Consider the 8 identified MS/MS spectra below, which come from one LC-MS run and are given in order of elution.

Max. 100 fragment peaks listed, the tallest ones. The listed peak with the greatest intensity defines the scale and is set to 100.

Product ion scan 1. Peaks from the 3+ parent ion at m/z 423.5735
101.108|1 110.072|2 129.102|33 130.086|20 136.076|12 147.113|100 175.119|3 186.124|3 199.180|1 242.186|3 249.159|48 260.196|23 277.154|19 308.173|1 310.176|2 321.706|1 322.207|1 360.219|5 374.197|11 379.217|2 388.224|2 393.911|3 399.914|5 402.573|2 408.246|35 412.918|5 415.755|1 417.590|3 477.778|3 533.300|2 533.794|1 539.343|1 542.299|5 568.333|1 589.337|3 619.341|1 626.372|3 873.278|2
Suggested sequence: GKEGSALSHVRK
Confidence in the match: 90%
Formula: C53H93N19O17
Precursor error: -0.8 ppm
Ions assigned: 101.108 -> imm K, 110.072 -> imm H, 129.102 -> y1-18, 130.086 -> y1-17, 147.113 -> y1, 186.124 -> b2, 477.778 -> y9(2+), 533.300 -> y10-18(2+), 539.343 -> y4, 542.299 -> y10(2+), 626.372 -> y5

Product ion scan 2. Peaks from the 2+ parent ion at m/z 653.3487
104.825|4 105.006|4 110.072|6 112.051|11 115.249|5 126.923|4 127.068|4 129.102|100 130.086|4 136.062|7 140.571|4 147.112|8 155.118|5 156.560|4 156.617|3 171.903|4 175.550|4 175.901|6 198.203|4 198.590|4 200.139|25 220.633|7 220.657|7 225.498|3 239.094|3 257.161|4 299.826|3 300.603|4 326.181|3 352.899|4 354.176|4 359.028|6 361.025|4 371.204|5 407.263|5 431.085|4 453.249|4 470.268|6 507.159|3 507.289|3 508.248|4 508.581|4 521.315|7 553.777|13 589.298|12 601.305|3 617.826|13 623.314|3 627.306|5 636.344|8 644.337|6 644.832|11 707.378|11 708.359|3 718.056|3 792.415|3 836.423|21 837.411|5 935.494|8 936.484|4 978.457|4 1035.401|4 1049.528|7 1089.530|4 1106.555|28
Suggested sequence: AKGNVEADAFRK
Confidence in the match: 99%
Formula: C56H92N18O18
Precursor error: -0.7 ppm
Ions assigned: 129.102 -> y1-18, 130.086 -> y1-17, 147.112 -> y1, 200.139 -> b2, 257.161 -> b3, 354.176 -> b4-17, 371.204 -> b4, 453.249 -> b5-17, 470.268 -> b5, 521.315 -> y4, 553.777 -> y10(2+), 617.826 -> y11(2+), 636.344 -> y5, 644.337 -> parent-18(2+), 644.832 -> parent-17(2+), 707.378 -> y6, 836.423 -> y7, 935.494 -> y8, 1049.528 -> y9, 1089.530 -> y10-17, 1106.555 -> y10

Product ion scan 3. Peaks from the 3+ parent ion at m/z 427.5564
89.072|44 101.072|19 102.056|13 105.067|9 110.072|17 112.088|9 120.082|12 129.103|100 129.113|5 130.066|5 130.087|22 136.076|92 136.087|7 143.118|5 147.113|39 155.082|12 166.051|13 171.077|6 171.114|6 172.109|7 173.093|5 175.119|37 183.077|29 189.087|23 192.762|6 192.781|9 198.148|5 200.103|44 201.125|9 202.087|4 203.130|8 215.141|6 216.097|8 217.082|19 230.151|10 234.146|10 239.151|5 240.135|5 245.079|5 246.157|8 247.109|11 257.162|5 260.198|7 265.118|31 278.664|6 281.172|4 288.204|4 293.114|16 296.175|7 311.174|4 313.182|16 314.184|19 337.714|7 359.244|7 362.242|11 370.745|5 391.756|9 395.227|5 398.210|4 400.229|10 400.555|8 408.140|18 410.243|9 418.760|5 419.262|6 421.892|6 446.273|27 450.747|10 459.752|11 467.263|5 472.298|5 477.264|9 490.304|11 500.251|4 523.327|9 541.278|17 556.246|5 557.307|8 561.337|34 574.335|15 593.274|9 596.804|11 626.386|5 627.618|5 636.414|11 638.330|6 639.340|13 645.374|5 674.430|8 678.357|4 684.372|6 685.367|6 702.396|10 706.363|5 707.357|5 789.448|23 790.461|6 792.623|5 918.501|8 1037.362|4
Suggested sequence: AQYEDIAQKSK
Confidence in the match: 90%
Formula: C55H89N15O20
Precursor error: +5.1 ppm
Ions assigned: 101.072 -> imm Q, 102.056 -> imm E, 129.103 -> y1-18, 130.087 -> y1-17, 136.076 -> imm Y, 147.113 -> y1, 172.109 -> a2, 183.077 -> b2-17, 200.103 -> b2, 234.146 -> y2, 281.172 -> y5(2+), 337.714 -> y6(2+), 362.242 -> y3, 395.227 -> y7(2+), 408.140 -> int YED, 450.747 -> y8-18(2+), 459.752 -> y8(2+), 490.304 -> y4, 541.278 -> y9(2+), 561.337 -> y5, 596.804 -> y10-17(2+), 674.430 -> y6, 789.448 -> y7, 918.501 -> y8

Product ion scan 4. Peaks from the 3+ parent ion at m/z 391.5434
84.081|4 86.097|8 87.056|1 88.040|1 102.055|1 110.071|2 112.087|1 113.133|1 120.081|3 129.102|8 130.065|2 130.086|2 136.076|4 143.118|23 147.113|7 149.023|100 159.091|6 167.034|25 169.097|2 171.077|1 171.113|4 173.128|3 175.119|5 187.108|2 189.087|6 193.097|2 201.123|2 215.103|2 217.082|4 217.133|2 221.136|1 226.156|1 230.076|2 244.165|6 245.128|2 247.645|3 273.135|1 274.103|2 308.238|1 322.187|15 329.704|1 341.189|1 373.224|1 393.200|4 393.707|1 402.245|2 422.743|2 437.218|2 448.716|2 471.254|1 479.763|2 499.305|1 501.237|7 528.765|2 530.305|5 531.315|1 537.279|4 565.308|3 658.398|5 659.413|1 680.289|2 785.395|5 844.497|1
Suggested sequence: VDNWKQNLR
Confidence in the match: 90%
Formula: C51H81N17O15
Precursor error: -1.2 ppm
Ions assigned: 84.081 -> imm K-17, 86.097 -> imm L/I, 87.056 -> imm N, 88.040 -> imm D, 112.087 -> imm R-17, 159.091 -> imm W, 175.119 -> y1, 187.108 -> a2, 215.103 -> b2, 329.704 -> y5(2+), 402.245 -> y3, 422.743 -> y6(2+), 471.254 -> y7-17(2+), 479.763 -> y7(2+), 528.765 -> y8-17(2+), 530.305 -> y4, 537.279 -> y8(2+), 658.398 -> y5

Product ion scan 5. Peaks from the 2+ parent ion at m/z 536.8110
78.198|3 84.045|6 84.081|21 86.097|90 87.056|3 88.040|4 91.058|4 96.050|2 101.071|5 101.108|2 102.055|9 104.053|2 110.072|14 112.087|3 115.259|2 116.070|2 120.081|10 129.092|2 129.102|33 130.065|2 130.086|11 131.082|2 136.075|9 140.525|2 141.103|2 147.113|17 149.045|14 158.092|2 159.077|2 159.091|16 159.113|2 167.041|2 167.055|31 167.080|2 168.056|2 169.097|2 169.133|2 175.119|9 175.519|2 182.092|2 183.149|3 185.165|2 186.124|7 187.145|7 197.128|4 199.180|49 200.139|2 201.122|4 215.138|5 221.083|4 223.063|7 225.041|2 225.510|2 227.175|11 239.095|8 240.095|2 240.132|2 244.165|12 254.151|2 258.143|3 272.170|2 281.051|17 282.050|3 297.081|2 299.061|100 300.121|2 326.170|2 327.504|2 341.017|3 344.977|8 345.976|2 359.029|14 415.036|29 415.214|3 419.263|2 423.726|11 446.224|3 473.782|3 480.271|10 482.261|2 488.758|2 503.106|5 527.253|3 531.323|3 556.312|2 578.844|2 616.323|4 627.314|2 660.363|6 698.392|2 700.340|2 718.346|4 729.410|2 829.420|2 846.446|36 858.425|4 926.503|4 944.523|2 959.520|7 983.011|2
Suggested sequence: LLWERVEK
Confidence in the match: 99%
Formula: C50H81N13O13
Precursor error: -0.2 ppm
Ions assigned: 84.045 -> imm E-18, 84.081 -> imm K-17, 86.097 -> imm L/I, 101.108 -> imm K, 102.055 -> imm E, 112.087 -> imm R-17, 129.102 -> y1-18, 130.086 -> y1-17, 147.113 -> y1, 159.091 -> imm W, 199.180 -> a2, 227.175 -> b2, 258.143 -> y2-18, 415.214 -> y6-17(2+), 423.726 -> y6(2+), 480.271 -> y7(2+), 531.323 -> y4, 660.363 -> y5, 698.392 -> b5, 829.420 -> y6-17, 846.446 -> y6, 926.503 -> b7, 959.520 -> y7

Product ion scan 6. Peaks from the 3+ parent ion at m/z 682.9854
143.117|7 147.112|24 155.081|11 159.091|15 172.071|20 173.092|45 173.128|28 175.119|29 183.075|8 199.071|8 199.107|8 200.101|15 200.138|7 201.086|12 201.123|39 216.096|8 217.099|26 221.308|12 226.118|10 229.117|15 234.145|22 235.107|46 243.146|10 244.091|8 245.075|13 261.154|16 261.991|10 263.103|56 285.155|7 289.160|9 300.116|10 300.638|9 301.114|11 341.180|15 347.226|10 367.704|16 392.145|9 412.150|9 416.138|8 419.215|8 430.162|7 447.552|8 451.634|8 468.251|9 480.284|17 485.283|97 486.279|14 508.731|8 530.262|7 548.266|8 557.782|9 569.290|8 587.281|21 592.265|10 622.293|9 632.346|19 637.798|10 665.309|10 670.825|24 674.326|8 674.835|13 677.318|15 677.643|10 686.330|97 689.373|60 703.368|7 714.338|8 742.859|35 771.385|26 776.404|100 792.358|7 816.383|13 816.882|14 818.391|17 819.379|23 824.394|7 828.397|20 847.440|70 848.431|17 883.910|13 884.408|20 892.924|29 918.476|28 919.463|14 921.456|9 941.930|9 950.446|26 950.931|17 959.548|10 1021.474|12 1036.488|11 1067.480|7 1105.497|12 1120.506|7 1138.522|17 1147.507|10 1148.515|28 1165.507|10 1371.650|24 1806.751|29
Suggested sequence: FDENGLPTHDMEGKELSK
Confidence in the match: 99%
Formula: C87H135N23O32S
Precursor error: -1.0 ppm
Ions assigned: 147.112 -> y1, 234.145 -> y2, 235.107 -> a2, 263.103 -> b2, 285.155 -> int NGL, 301.114 -> int ENG, 347.226 -> y3, 392.145 -> b3, 416.138 -> int DENG, 587.281 -> y10(2+), 637.798 -> y11(2+), 677.318 -> parent-17(3+), 686.330 -> y12(2+), 771.385 -> y14(2+), 828.397 -> y15(2+), 883.910 -> y16-18(2+), 884.408 -> y16-17(2+), 892.924 -> y16(2+), 921.456 -> y8, 941.930 -> b17-18(2+), 950.446 -> y17(2+), 950.931 -> b17(2+), 1036.488 -> y9, 1371.650 -> y12

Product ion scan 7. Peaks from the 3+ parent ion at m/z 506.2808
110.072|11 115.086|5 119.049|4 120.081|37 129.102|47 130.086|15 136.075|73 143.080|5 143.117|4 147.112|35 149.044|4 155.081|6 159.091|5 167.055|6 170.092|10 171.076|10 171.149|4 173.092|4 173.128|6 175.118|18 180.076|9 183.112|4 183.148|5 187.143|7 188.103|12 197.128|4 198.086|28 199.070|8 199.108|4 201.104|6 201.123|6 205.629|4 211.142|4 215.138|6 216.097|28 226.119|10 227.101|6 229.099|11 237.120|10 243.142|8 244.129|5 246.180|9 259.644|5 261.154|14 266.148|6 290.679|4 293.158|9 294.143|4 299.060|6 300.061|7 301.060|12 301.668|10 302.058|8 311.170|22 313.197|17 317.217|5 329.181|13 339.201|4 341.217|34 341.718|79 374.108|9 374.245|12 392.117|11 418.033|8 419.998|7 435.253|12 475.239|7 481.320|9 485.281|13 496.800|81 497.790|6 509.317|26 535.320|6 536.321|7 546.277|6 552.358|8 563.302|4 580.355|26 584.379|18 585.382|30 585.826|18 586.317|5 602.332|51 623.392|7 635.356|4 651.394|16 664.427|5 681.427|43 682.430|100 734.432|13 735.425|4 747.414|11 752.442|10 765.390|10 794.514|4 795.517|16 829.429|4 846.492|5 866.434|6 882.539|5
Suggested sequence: RVGPVAATYPMLNK
Confidence in the match: 99%
Formula: C68H113N19O18S
Precursor error: -1.7 ppm
Ions assigned: 120.081 -> b2-17(2+), 129.102 -> y1-18, 130.086 -> y1-17, 136.075 -> imm Y, 147.112 -> y1, 205.629 -> b4(2+), 243.142 -> y2-18, 244.129 -> y2-17, 261.154 -> y2, 290.679 -> b6(2+), 293.158 -> y5-17(2+), 301.668 -> y5(2+), 313.197 -> b3, 339.201 -> int PVAA, 374.245 -> y3, 481.320 -> a5, 509.317 -> b5, 552.358 -> a6, 563.302 -> b11-18(2+), 580.355 -> b6, 602.332 -> y5, 651.394 -> b7, 734.432 -> b8-18, 752.442 -> b8, 765.390 -> y6, 866.434 -> y7
Likely interfering peptide: QSLPPGLAVK (2+), giving 216.097 -> b2, 246.180 -> y2, 317.217 -> y3, 329.181 -> b3, 584.379 -> y6, 681.427 -> y7, 794.514 -> y8

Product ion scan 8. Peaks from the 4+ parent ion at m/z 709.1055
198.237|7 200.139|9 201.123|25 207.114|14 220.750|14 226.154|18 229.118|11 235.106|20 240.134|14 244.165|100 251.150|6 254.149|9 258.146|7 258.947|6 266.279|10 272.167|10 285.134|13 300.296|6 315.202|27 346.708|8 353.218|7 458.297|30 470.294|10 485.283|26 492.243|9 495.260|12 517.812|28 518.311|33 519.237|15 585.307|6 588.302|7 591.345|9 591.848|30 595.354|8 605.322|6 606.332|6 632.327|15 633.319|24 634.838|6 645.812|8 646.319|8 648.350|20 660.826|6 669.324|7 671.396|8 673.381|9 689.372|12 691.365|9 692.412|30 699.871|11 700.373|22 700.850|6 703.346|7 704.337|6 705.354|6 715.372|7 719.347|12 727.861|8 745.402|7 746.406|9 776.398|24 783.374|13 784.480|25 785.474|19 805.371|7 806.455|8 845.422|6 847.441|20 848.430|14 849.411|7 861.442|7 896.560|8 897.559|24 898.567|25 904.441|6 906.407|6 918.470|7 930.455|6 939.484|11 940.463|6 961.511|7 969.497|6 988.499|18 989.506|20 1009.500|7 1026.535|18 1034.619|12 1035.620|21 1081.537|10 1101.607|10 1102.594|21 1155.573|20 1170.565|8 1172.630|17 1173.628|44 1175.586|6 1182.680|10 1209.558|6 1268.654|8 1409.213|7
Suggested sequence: VEKIDDFKAEDFQIEGYNPHPTIK
Confidence in the match: 99%
Formula: C129H193N31O41
Precursor error: -1.5 ppm
Ions assigned: 201.123 -> a2, 229.118 -> b2, 346.708 -> y6(2+), 458.297 -> y4, 470.294 -> b4, 588.302 -> b10(2+), 595.354 -> y5, 634.838 -> y11(2+), 645.812 -> b11(2+), 646.319 -> b11(2+) 13C, 692.412 -> y6, 719.347 -> b12(2+), 783.374 -> b13(2+), 806.455 -> y7, 904.441 -> b15(2+), 969.497 -> y8, 1009.500 -> y9-17, 1026.535 -> y9, 1155.573 -> y10, 1175.586 -> b10, 1268.654 -> y11

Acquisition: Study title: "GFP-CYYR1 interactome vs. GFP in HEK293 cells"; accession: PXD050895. Sample from Homo sapiens. The study asks which proteins interact with the previously uncharacterised protein CYYR1. HEK293 cells were transfected with GFP-CYYR1 or GFP alone, and lysates were purified on GFP-Trap resin and compared by label-free quantitative proteomics, with five biological replicates per condition. GFP-Trap pull-down from transfected HEK293 lysates, on-bead trypsin/LysC digestion, C18 StageTip desalting; nanoLC (50 cm C18, 91 min gradient) on Q Exactive HF-X, data-dependent top-20 HCD, label-free quantification. Conditions of this sample: strain: HEK293; material: cell lysate; extract: GFP-Trap affinity pull-down. Digestion enzyme: trypsin. MS instrument: Q Exactive HF-X | fragmentation: HCD.